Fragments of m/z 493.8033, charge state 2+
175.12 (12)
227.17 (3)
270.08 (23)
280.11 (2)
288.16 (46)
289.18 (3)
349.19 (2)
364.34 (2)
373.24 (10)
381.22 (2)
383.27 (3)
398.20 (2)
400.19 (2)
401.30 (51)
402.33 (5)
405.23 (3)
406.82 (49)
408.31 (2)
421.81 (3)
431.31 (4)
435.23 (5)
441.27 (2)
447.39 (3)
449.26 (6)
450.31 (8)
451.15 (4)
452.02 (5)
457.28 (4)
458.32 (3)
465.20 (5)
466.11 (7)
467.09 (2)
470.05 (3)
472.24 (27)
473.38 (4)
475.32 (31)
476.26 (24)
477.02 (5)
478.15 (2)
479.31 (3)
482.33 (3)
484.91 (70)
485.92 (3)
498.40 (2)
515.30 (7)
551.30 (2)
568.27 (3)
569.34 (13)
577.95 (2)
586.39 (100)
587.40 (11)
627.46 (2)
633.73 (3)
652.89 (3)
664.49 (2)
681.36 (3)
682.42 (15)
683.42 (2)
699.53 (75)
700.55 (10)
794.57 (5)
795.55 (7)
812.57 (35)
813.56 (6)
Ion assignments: y4 472.24, y5 586.39, y6 699.53, y7 812.57, y7^2+ 406.82, b5 515.30, b3-H2O 270.08, a4 373.24, b2 or y1 175.12, b3 or y2 288.16, y3 or b4 401.30, b6-NH3 or y5-NH3 569.34, b7-NH3 or y6-NH3 682.42, parent-H2O^2+ 484.91, y4 isotope 473.38, y5 isotope 587.40, y6 isotope 700.55, y7 isotope 813.56
Candidate: SSLLNALLR
Confidence: high
Also possible: -
Modifications: none; Formula: C43H79N13O13; Precursor error: +0.0 ppm; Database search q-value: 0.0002

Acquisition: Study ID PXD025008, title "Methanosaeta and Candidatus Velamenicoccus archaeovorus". Experimental condition: run type: fraction series; organism: Methanosaeta and Candidatus Velamenicoccus archaeovorus (enrichment culture); material: cells; medium: methanogenic medium with limonene as carbon source; extract: 10 000 S pellet (10kS cells); fraction: gel slice 01. The digest was prepared with trypsin. Note that the data were acquired on LTQ Orbitrap Velos with CID fragmentation. Fragments were measured at unit resolution, so match them within 0.5 m/z.